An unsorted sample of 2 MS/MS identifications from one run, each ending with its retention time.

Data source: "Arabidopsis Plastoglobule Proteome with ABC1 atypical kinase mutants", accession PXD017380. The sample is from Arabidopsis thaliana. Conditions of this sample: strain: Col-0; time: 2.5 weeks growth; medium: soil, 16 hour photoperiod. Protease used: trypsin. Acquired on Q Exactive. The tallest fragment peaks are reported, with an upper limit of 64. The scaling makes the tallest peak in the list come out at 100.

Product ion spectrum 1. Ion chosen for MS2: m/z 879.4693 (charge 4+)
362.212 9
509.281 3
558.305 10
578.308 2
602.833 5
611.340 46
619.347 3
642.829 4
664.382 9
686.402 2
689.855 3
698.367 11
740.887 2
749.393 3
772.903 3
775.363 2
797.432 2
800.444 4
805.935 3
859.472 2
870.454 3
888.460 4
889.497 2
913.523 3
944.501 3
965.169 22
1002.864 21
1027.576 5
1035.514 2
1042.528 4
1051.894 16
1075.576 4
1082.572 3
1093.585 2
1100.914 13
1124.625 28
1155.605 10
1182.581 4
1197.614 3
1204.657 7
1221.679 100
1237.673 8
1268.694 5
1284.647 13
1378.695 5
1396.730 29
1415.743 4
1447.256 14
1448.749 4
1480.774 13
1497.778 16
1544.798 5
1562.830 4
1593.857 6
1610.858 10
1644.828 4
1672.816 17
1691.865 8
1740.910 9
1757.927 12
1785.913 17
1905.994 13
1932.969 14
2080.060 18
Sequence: TLFFLSDDSTLRPVAIELTC[+71.0371]PPNINKPQWK
Confidence: 90%
Marked peaks:
b3: 362.212
b4: 509.281
y4: 558.305
y10-NH3(2+): 602.833
y10(2+): 611.340
internal PPNINK: 664.382
y5: 686.402
b12-H2O(2+): 689.855
y11(2+): 698.367
y6: 800.444
y22(3+): 859.472
y7: 913.523
b17-H2O(2+): 944.501
y25(3+): 965.169
y26(3+): 1002.864
y8: 1027.576
y27(3+): 1051.894
y28(3+): 1100.914
y9: 1124.625
y10-NH3: 1204.657
y10: 1221.679
b12-H2O: 1378.695
b12: 1396.730
y25(2+): 1447.256
parent(2+): 1757.927
b17: 1905.994
Eluted at 42.2 min

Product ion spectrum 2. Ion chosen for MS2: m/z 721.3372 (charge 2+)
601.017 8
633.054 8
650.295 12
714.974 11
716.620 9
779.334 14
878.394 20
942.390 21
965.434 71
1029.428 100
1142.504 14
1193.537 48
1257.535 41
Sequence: ALDISYEM[+15.9949]EAAGR
Confidence: 99%
Marked peaks:
y6: 650.295
y7: 779.334
y8-CH4SO: 878.394
y8: 942.390
y9-CH4SO: 965.434
y9: 1029.428
y10: 1142.504
y11-CH4SO: 1193.537
y11: 1257.535
Eluted at 31.4 min